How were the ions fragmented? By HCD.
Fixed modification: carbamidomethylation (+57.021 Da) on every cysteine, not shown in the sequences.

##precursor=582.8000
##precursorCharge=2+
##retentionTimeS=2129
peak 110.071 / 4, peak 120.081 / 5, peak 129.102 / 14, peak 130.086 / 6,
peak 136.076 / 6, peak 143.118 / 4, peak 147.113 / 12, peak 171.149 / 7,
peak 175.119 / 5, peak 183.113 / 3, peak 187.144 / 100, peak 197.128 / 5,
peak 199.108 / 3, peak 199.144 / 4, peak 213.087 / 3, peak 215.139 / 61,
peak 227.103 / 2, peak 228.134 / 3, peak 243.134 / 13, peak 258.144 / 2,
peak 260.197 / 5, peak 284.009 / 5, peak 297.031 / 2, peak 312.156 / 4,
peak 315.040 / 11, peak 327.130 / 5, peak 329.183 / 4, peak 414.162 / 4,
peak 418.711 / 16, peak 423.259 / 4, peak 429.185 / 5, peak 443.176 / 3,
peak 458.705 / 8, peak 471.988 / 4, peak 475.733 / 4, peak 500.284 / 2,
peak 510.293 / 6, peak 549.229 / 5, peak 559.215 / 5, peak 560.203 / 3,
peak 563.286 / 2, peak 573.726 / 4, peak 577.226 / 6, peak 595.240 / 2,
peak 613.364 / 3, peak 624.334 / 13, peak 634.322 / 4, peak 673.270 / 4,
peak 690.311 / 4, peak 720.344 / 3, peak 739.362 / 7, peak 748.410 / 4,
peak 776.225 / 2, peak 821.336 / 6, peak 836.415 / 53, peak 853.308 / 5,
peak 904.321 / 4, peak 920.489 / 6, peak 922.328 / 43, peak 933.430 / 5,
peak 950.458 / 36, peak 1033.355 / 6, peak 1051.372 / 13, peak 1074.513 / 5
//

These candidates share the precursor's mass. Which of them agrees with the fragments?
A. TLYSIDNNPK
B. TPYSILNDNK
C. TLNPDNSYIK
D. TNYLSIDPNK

C, i.e. TLNPDNSYIK. Matches (b and y ions) = 4 for A, 2 for B, 12 for C and 1 for D.

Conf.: 99%
Annotation: y(1)-H2O 129.102; y(1)-NH3 130.086; Y immonium 136.076; y(1) 147.113; a(2) 187.144; b(2)-H2O 197.128; int(PD) 213.087; b(2) 215.139; int(LN) 228.134; y(2) 260.197; b(3)-NH3 312.156; int(NPD) 327.130; b(3) 329.183; int(PDNS) 414.162; y(7)^2 418.711; y(3) 423.259; y(8)^2 475.733; y(4) 510.293; int(PDNSY) 577.226; y(5) 624.334; int(PDNSYI) 690.311; y(6) 739.362; y(7) 836.415; y(8)-NH3 933.430; y(8) 950.458